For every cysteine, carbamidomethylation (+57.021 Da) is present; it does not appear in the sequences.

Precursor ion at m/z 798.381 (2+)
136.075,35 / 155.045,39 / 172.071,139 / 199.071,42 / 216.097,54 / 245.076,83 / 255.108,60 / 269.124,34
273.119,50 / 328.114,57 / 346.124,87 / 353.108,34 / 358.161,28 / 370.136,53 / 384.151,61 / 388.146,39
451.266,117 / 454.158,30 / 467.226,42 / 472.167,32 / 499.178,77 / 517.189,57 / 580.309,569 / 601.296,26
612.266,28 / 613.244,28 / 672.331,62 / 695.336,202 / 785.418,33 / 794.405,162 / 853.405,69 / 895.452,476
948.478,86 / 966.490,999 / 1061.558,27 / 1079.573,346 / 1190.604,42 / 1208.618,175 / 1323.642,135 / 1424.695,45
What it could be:
#1 GNTDEIATVDERYL (confident, 99%)
Elemental formula: C67H106N18O27; Calculated monoisotopic mass: 1594.7475 Da; Share of listed intensity explained: 90%; Taxon: Caenorhabditis elegans; Measured neutral mass: 1594.747 Da
Ion assignments:
136.075,35 "Imm-Y" / 155.045,39 "b2-NH3" / 172.071,139 "b2" / 199.071,42 "none" / 216.097,54 "internal NT" / 245.076,83 "internal DE" / 255.108,60 "b3-H2O" / 269.124,34 "none"
273.119,50 "b3" / 328.114,57 "internal TDE-H2O" / 346.124,87 "internal TDE" / 353.108,34 "none" / 358.161,28 "internal DEI" / 370.136,53 "b4-H2O" / 384.151,61 "none" / 388.146,39 "b4"
451.266,117 "y3" / 454.158,30 "none" / 467.226,42 "none" / 472.167,32 "none" / 499.178,77 "b5-H2O" / 517.189,57 "b5" / 580.309,569 "y4" / 601.296,26 "none"
612.266,28 "b6-H2O" / 613.244,28 "b6-NH3" / 672.331,62 "none" / 695.336,202 "y5" / 785.418,33 "none" / 794.405,162 "y6" / 853.405,69 "none" / 895.452,476 "y7"
948.478,86 "y8-H2O" / 966.490,999 "y8" / 1061.558,27 "y9-H2O" / 1079.573,346 "y9" / 1190.604,42 "y10-H2O" / 1208.618,175 "y10" / 1323.642,135 "y11" / 1424.695,45 "y12"

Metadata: Material from Caenorhabditis elegans was analysed. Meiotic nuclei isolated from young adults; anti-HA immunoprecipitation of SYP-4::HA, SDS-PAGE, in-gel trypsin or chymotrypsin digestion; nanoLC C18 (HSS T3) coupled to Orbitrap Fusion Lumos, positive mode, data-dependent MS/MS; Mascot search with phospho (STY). Sample conditions: strain: syp-4::ha(ie29); gfp::cosa-1(meIs8); genotype: HA-tagged SYP-4, GFP-tagged COSA-1; material: meiotic nuclei from germline; time: young adult (48 hours after L1); medium: peptone-enriched nematode growth medium with E. coli OP50; treatment: bait: anti-HA antibody (SYP-4::HA); extract: anti-HA immunoprecipitation, in-gel digestion. Digestion was done with chymotrypsin.